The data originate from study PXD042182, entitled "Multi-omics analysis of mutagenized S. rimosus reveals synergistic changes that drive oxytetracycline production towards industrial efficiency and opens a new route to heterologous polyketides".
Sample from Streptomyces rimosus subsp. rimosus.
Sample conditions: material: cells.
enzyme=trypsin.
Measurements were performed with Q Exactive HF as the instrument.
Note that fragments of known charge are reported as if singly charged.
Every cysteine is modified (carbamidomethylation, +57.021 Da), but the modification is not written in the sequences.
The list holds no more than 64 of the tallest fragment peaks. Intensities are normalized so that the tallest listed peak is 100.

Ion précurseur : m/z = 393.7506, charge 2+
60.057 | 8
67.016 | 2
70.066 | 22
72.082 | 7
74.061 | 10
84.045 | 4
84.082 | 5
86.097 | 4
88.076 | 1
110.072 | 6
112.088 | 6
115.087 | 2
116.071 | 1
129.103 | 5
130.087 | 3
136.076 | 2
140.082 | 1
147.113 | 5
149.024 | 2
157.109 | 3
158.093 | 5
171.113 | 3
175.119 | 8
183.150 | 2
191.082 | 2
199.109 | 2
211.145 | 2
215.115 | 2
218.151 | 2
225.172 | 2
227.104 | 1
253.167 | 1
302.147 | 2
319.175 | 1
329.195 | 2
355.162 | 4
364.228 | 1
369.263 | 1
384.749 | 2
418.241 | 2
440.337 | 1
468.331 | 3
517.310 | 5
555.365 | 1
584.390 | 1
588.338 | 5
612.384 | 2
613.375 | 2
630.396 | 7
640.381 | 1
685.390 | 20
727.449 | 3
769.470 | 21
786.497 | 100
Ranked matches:
1. RLVVSGR (confidence 0.99)
Mods: none
Molecular formula: C33H63N13O9
Calculated monoisotopic mass: 785.4872 Da
Error: -0.7 ppm
Bonds covered: 6 of 6
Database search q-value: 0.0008
Observed mass: 785.487 Da
Stretches of unproven order: none
Explained peaks: 72.082 [imm. V]; 86.097 [imm. L/I]; 112.088 [imm. R-NH3]; 157.109 [y1-H2O]; 158.093 [y1-NH3]; 175.119 [y1]; 215.115 [y2-NH3]; 253.167 [b2-NH3]; 302.147 [y3-NH3]; 319.175 [y3]; 369.263 [b3]; 384.749 [prec-H2O(2+)]; 418.241 [y4]; 440.337 [a4]; 468.331 [b4]; 517.310 [y5]; 555.365 [b5]; 584.390 [a6]; 612.384 [b6]; 613.375 [y6-NH3]; 630.396 [y6]; 786.497 [prec]